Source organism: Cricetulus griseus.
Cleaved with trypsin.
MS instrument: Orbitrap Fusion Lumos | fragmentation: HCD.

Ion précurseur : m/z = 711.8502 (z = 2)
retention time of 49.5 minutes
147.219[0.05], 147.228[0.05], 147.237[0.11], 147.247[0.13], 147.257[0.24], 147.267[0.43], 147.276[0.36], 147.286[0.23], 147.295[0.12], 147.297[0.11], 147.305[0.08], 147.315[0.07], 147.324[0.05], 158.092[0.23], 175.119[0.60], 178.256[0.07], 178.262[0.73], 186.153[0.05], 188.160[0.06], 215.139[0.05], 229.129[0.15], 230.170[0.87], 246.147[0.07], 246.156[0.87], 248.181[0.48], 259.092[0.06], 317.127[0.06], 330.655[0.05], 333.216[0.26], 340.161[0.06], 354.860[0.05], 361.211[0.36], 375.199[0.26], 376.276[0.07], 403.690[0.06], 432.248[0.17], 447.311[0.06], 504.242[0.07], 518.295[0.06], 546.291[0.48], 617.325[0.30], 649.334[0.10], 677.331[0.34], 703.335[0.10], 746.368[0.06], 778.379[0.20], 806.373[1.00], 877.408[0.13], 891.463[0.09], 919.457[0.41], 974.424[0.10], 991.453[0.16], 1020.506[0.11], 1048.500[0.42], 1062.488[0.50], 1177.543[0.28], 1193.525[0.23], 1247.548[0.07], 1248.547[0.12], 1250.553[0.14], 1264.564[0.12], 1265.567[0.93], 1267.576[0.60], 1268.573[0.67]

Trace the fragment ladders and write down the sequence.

Precursor record: m/z 711.8502 | charge 2+ | neutral mass 1421.686 Da.

y ions read from the C-terminal end; the starting point is water plus a proton (19.018):
y1 175.119: +156.101 = R
y2 246.156: +71.037 = A
y3 375.199: +129.043 = E
y4 504.242: +129.043 = E
y5 617.325: +113.083 = L/I
y6 746.368: +129.043 = E
y7 877.408: +131.040 = M
y8 991.453: +114.045 = N
y9 1062.488: +71.035 = A
Between the last y ion and the whole peptide (MH+): 360.21 = M with the terminal +229.16

With a proton (1.007) as the starting point, the b ladder from the N-terminus reads:
b1 361.211: +360.204 = M with the terminal +229.16
b2 432.248: +71.037 = A
b3 546.291: +114.043 = N
b4 677.331: +131.040 = M
b5 806.373: +129.042 = E
b6 919.457: +113.084 = L/I
b7 1048.500: +129.043 = E
b8 1177.543: +129.043 = E
From the final b ion to the whole peptide (MH+ minus water): 227.14 = tentatively A + R, or L/I + N, or Q + V, order unknown

Peptide: (+229.16)-MANMELEEAR | calculated mass: 1421.685 Da. The masses do not tell L from I, so that choice is not read from the ladders.

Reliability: confident, 99%
Marked peaks: y1-17 (158.092) | y1 (175.119) | y2-17 (229.129) | whole tag (230.170) | y2 (246.156) | internal EE (259.092) | internal ANM (317.127) | a1 (333.216) | b1 (361.211) | y3 (375.199) | b2 (432.248) | y4 (504.242) | a3 (518.295) | b3 (546.291) | y5 (617.325) | a4 (649.334) | b4 (677.331) | prec-17^2+ (703.335) | y6 (746.368) | a5 (778.379) | b5 (806.373) | y7 (877.408) | a6 (891.463) | b6 (919.457) | y8-17 (974.424) | y8 (991.453) | a7 (1020.506) | b7 (1048.500) | y9 (1062.488) | b8 (1177.543)